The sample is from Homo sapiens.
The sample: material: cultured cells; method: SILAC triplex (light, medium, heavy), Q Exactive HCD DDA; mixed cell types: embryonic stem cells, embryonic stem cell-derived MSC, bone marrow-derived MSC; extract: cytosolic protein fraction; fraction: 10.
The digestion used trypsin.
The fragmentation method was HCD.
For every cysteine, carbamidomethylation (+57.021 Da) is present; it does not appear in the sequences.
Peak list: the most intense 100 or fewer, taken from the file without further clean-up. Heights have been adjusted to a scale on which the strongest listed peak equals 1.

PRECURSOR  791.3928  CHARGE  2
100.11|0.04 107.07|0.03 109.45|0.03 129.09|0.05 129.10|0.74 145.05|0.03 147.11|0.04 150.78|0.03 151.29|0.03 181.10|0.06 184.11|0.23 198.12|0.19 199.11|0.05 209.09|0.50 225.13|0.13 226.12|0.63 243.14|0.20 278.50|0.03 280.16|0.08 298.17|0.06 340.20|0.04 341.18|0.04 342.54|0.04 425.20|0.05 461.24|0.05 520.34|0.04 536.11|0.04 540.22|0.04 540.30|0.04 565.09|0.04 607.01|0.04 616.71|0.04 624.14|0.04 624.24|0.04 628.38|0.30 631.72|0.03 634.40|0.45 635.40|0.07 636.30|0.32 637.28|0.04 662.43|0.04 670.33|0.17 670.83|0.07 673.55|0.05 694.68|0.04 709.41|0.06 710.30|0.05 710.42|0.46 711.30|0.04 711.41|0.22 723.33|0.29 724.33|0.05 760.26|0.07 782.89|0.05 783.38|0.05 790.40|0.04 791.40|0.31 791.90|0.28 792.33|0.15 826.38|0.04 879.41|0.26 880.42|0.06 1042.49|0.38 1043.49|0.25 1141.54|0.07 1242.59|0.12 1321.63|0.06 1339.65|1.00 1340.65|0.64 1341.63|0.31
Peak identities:
147.11	y1 +K
425.20	y3 +YD
636.30	y5 +PN
723.33	y6 +S
879.41	y8 +GV
1042.49	y9 +Y
1141.54	y10 +V
1242.59	y11 +T
1339.65	y12 +P
670.33	y12 2+
243.14	b2 +NK
340.20	b3 +P
540.30	b5 +TV
129.10	y1-H2O
1321.63	y12-H2O
225.13	b2-H2O
226.12	b2-NH3
782.89	prec-NH3 2+
181.10	internal PT-H2O
199.11	internal PT
280.16	internal PTV-H2O
298.17	internal PTV
341.18	internal GVSP
461.24	internal PTVY
670.83	y12 2+ iso1
724.33	y6 iso1
880.42	y8 iso1
1043.49	y9 iso1
1340.65	y12 iso1
Interpretation: NKPTVYGVSPNYDK (prob. 0.99)
PTMs: none; Molecular formula: C71H108N18O23; Theoretical neutral mass: 1580.7835 Da; Mass error: -7.8 ppm; Cleavages seen: 9 of 13; Protein match: Tyrosine-protein kinase ABL1 (ABL1, P00519); Location: 221-234; Taxon: Homo sapiens; Measured neutral mass: 1580.771 Da